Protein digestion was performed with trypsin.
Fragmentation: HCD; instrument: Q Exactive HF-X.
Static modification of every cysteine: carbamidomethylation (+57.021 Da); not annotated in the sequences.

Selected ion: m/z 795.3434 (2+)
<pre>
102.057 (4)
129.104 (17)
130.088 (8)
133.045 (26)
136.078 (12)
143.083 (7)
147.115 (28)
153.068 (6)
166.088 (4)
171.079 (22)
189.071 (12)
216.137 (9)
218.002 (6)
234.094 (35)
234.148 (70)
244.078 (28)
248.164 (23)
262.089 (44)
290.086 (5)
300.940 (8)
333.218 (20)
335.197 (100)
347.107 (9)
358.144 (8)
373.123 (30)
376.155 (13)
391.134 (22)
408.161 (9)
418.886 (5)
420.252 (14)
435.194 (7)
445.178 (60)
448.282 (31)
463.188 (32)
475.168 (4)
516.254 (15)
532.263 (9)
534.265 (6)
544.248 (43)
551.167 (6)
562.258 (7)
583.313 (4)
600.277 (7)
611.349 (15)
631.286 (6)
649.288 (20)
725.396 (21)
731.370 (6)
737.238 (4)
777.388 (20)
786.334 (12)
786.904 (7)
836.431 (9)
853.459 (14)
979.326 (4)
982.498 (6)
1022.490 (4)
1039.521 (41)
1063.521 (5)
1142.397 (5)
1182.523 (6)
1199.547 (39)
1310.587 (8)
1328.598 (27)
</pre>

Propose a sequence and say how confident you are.
1. CTECGEQNYISTK, probability 0.99

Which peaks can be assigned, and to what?
147.115 (y1) | 248.164 (y2) | 335.197 (y3) | 448.282 (y4) | 611.349 (y5) | 725.396 (y6) | 853.459 (y7) | 982.498 (y8) | 1039.521 (y9) | 1199.547 (y10) | 600.277 (y10^2+) | 1328.598 (y11) | 262.089 (b2) | 391.134 (b3) | 551.167 (b4) | 737.238 (b6) | 1142.397 (b9) | 129.104 (y1-H2O) | 130.088 (y1-NH3) | 836.431 (y7-NH3) | 1022.490 (y9-NH3) | 1182.523 (y10-NH3) | 1310.587 (y11-H2O) | 244.078 (b2-H2O) | 373.123 (b3-H2O) | 133.045 (a1) | 234.094 (a2) | 786.334 (parent-H2O^2+) | 290.086 (internal EC) | 347.107 (internal ECG) | 475.168 (internal CGEQ) | 102.057 (imm E) | 136.078 (imm Y)

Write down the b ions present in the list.
b2, b3, b4, b6 and b9.